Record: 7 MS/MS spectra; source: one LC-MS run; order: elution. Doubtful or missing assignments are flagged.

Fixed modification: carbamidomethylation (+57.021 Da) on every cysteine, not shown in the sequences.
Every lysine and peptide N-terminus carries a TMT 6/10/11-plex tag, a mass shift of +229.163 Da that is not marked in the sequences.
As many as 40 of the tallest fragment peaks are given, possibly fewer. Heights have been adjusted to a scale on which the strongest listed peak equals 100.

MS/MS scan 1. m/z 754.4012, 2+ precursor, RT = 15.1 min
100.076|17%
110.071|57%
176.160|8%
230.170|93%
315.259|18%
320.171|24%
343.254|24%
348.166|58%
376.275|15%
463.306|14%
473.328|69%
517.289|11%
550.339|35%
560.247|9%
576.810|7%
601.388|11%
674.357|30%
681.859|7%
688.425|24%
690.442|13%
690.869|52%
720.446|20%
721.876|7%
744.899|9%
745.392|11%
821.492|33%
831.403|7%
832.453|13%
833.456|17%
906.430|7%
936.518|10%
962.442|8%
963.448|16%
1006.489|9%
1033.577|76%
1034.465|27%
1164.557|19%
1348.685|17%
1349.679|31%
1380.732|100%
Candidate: ISEDACGAPK at M+2
P(correct): 90%
Competing matches: nothing close
Monoisotopic mass: 1504.7961 Da | Measured neutral mass: 1506.788 Da (M+2 peak)
Ion assignments: y_1 376.275 | y_2 473.328 | y_4 601.388 | y_6 832.453 | b_1 343.254 | b_4 674.357 | b_5 745.392 | b_7 962.442 | a_1 315.259 | whole tag 230.170 | y_6 M+1 833.456 | b_7 M+1 963.448

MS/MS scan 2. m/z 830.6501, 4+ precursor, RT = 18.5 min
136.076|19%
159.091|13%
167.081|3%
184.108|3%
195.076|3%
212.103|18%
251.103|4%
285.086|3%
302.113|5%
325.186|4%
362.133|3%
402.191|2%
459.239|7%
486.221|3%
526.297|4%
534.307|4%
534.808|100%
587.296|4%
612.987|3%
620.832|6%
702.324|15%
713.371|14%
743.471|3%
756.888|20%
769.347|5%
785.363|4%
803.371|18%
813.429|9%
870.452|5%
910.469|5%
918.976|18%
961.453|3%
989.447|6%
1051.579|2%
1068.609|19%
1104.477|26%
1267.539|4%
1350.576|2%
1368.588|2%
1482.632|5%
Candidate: NDQDTWDYTNPNLSGQGDPGGNPNKR at M+1
P(correct): 99%
Competing matches: nothing close
Monoisotopic mass: 3317.5703 Da | Protein: Heterogeneous nuclear ribonucleoprotein L (LOC101749377, A0A8V0Y526) | Measured neutral mass: 3318.571 Da (M+1 peak)
Ion assignments: y_4 743.471 | y_8 1068.609 | y_8^2 534.808 | y_10^2 620.832 | y_12^2 713.371 | y_13^2 756.888 | y_14^2 813.429 | y_15^2 870.452 | y_16^2 918.976 | y_16^3 612.987 | b_2 459.239 | b_3 587.296 | b_4 702.324 | b_5 803.371 | b_6 989.447 | b_7 1104.477 | b_8 1267.539 | b_9 1368.588 | b_10 1482.632 | y_8-17 1051.579 | y_8-17^2 526.297 | y_16-17^2 910.469 | b_5-18 785.363 | b_9-18 1350.576 | a_6 961.453 | internal NP-28 184.108 | internal NP 212.103 | internal WD 302.113 | internal PNL 325.186 | imm. Y 136.076 | imm. W 159.091

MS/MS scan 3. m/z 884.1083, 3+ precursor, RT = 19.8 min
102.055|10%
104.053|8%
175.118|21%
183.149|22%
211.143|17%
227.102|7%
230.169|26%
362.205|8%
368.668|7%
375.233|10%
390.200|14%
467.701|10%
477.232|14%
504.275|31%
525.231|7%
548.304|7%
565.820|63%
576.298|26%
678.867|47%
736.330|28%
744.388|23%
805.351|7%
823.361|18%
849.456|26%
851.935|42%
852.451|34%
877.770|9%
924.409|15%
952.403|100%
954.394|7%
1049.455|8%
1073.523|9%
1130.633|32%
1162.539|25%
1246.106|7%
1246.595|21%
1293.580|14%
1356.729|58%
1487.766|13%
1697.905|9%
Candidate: CSVCSEPIMPEPGKDETVR at M+1
P(correct): 99%
Competing matches: nothing close
Monoisotopic mass: 2648.3014 Da | Protein: Zyxin (ZYX, Q04584) | Measured neutral mass: 2649.303 Da (M+1 peak)
Ion assignments: y_1 175.118 | y_3 375.233 | y_4 504.275 | y_8 1130.633 | y_8^2 565.820 | y_10 1356.729 | y_10^2 678.867 | y_11 1487.766 | y_11^2 744.388 | y_13 1697.905 | y_13^2 849.456 | b_1 390.200 | b_2 477.232 | b_3 576.298 | b_4 736.330 | b_5 823.361 | b_6 952.403 | b_7 1049.455 | b_8 1162.539 | b_9 1293.580 | b_15^2 1073.523 | b_5-18 805.351 | a_1 362.205 | a_3 548.304 | a_6 924.409 | precursor-18^3 877.770 | internal PI-28 183.149 | internal PI 211.143 | internal EP 227.102 | imm. E 102.055 | imm. M 104.053 | whole tag 230.169

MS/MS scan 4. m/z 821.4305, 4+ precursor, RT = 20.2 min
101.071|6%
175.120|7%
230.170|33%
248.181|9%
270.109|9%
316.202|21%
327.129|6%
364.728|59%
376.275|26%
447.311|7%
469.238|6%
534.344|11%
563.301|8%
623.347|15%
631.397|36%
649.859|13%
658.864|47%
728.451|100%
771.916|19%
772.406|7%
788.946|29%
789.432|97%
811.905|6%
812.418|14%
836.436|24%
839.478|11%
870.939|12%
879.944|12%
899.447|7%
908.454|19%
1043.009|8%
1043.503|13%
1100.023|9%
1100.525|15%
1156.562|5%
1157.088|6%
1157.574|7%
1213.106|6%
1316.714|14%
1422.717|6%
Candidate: GKAEGEQSAPEESGPGDGGLLQ[Deamidated]PPSAK at M+1
P(correct): 60%
Competing matches: GKAEGEQSAPEESGPGDGGLLQPPSAK at M+2 (25%)
The extra dalton could be deamidation or an isotope peak.
Protein: Nucleolar RNA helicase 2 (LOC423693, A0A8V0ZTR5) | Measured neutral mass: 3281.693 Da (M+1 peak)
Ion assignments, assuming the first: y_1 376.275 | y_2 447.311 | y_3 534.344 | y_4 631.397 | y_4^2 316.202 | y_5 728.451 | y_5^2 364.728 | b_8^2 623.347 | b_9 1316.714 | b_9^2 658.864 | b_11^2 771.916 | b_12^2 836.436 | b_13^2 879.944 | b_14^2 908.454 | b_17^2 1043.009 | b_19^2 1100.023 | b_20^2 1156.562 | b_21^2 1213.106 | y_6-18 839.478 | b_9-18^2 649.859 | b_13-18^2 870.939 | b_14-18^2 899.447 | internal PGD 270.109 | internal GPGD 327.129 | imm. Q 101.071 | whole tag 230.170 | b_17^2 M+1 1043.503 | b_19^2 M+1 1100.525

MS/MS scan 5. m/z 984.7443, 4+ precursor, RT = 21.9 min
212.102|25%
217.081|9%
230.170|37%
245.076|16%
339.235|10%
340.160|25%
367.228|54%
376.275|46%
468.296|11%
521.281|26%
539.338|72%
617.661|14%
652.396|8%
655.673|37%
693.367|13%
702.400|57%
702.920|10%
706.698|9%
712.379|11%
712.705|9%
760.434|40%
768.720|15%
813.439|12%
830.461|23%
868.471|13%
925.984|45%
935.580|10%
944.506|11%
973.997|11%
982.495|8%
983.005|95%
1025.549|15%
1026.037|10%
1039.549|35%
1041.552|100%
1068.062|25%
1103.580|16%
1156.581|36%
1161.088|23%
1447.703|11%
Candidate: HPNKPSLATDSEDNIGADEESLDPNQYYK at M+1
P(correct): 99%
Competing matches: nothing close
Monoisotopic mass: 3933.9477 Da | Measured neutral mass: 3934.948 Da (M+1 peak)
Ion assignments: y_1 376.275 | y_2 539.338 | y_3 702.400 | y_4 830.461 | y_5 944.506 | y_6 1041.552 | y_6^2 521.281 | y_7 1156.581 | b_1 367.228 | b_4 935.580 | b_4^2 468.296 | b_8^2 652.396 | b_9^2 702.920 | b_10^2 760.434 | b_12^2 868.471 | b_13^2 925.984 | b_13^3 617.661 | b_14^2 983.005 | b_14^3 655.673 | b_15^2 1039.549 | b_15^3 693.367 | b_16^2 1068.062 | b_16^3 712.379 | b_17^2 1103.580 | b_18^2 1161.088 | b_23^2 1447.703 | y_4-17 813.439 | b_14-18^2 973.997 | a_1 339.235 | internal PN 212.102 | internal TD 217.081 | internal ED 245.076 | internal PNQ 340.160 | whole tag 230.170

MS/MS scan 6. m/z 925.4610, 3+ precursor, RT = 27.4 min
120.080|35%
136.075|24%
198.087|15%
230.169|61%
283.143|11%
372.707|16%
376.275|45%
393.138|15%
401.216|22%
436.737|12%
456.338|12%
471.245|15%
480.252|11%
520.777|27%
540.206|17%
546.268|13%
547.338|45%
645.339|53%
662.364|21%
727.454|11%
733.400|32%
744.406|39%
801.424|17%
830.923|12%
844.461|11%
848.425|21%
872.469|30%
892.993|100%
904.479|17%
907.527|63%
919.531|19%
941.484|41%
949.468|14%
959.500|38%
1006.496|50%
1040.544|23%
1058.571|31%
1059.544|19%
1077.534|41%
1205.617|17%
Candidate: DGGSVVGASVFYNDVAGTDADGNK at M+1
P(correct): 98%
Competing matches: nothing close
Monoisotopic mass: 2772.3608 Da | Protein: C-Jun-amino-terminal kinase-interacting protein 4 (SPAG9, A0A8V1AMS4) | Measured neutral mass: 2773.361 Da (M+1 peak)
Ion assignments: y_1 376.275 | y_3 547.338 | y_4 662.364 | y_5 733.400 | y_6 848.425 | y_7 949.468 | y_8 1006.496 | y_9 1077.534 | b_4 546.268 | b_5 645.339 | b_6 744.406 | b_7 801.424 | b_8 872.469 | b_9 959.500 | b_10 1058.571 | b_11 1205.617 | b_9-18 941.484 | b_10-18 1040.544 | internal YND 393.138 | internal FYND 540.206 | imm. F 120.080 | imm. Y 136.075 | whole tag 230.169

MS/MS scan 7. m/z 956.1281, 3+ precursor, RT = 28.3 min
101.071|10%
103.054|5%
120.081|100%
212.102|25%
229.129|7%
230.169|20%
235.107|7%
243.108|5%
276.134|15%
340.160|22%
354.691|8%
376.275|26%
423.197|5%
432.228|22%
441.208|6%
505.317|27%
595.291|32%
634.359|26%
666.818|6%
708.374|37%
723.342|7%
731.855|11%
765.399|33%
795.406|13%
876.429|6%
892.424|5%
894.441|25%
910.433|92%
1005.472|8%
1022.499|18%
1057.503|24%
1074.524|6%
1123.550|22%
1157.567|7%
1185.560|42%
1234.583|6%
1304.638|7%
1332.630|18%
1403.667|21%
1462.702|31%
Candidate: SDYISDFQFAPNQTQEMEEK at M+1
P(correct): 99%
Competing matches: nothing close
Monoisotopic mass: 2864.3580 Da | Protein: Erythrocyte membrane protein band 4.1 like 2 (EPB41L2, A0A8V0XPT4) | Measured neutral mass: 2865.362 Da (M+1 peak)
Ion assignments: y_1 376.275 | y_2 505.317 | y_3 634.359 | y_4 765.399 | y_5 894.441 | y_6 1022.499 | y_7 1123.550 | y_10 1462.702 | y_10^2 731.855 | b_2 432.228 | b_3 595.291 | b_4 708.374 | b_5 795.406 | b_6 910.433 | b_7 1057.503 | b_8 1185.560 | b_9 1332.630 | b_10 1403.667 | y_5-18 876.429 | y_6-17 1005.472 | y_8-17 1234.583 | y_10-17^2 723.342 | b_6-18 892.424 | a_8 1157.567 | a_9 1304.638 | internal PN 212.102 | internal NQ 243.108 | internal FQ 276.134 | internal PNQ 340.160 | internal PNQT 441.208 | imm. Q 101.071 | imm. F 120.081 | whole tag 230.169

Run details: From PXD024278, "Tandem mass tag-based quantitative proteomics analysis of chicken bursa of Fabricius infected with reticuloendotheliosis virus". Species sampled: Gallus gallus. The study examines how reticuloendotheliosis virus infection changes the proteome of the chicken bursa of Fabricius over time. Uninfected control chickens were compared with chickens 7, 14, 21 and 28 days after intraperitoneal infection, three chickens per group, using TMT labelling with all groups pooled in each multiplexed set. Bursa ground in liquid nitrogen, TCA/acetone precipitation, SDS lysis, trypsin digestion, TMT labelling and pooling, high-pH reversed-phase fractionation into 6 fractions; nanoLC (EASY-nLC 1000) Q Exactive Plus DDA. Sample conditions: strain: specific-pathogen-free chicken; material: bursa of Fabricius; fraction: 5. enzyme=trypsin. Peptides were fragmented with HCD and the spectra were recorded on Q Exactive Plus.